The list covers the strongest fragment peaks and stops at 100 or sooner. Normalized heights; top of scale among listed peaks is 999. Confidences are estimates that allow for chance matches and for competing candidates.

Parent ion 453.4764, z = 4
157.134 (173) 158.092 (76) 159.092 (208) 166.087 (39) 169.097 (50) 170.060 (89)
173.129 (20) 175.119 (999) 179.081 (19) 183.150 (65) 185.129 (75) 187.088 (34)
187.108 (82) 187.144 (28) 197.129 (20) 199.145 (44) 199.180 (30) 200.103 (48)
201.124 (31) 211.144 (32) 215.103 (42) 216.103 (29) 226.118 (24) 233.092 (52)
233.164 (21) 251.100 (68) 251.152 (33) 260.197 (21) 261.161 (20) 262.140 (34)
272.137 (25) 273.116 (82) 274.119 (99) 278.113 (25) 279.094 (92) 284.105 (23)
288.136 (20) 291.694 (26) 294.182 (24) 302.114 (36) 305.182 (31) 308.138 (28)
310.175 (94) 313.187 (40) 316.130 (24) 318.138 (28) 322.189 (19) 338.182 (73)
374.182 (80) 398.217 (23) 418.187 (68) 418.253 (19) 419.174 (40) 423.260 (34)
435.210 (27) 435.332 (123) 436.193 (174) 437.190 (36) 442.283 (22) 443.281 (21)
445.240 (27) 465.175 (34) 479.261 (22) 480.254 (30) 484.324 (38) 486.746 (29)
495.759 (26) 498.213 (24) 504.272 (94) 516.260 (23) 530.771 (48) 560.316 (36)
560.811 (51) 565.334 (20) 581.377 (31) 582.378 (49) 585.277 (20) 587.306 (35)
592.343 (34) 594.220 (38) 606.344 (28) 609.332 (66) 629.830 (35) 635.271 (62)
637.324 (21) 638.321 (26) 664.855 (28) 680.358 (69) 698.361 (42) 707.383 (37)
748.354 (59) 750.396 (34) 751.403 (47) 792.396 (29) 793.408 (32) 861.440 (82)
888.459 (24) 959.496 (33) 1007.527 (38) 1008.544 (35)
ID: YDWEPLGDKFHLYK
Reliability: firm
Modified residues: none | Formula: C88H119N19O23 | Calculated mass: 1809.8726 Da | Share of listed intensity explained: 17% | Measured neutral mass: 1809.876 Da | Order not fixed by the main ion series: Y1-D2, G7-K9, Y13-K14
Peaks accounted for: 310.18 -> y2, 423.26 -> y3, 560.32 -> y4, 707.38 -> y5, 1007.53 -> y8, 504.27 -> y8++, 560.81 -> y9++, 609.33 -> y10++, 279.09 -> b2, 465.18 -> b3, 594.22 -> b4, 495.76 -> y8-NH3++, 664.86 -> y11-H2O++, 251.10 -> a2, 159.09 -> imm. W

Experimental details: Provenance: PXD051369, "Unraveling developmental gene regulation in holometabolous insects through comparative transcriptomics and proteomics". This one is from Bombyx mori. Sample conditions: material: whole animal; time: pupa, day 3 post-pupation; stage: pupa. Cleaved with trypsin. The mass spectrometer used was Orbitrap Exploris 480, with HCD as the fragmentation method.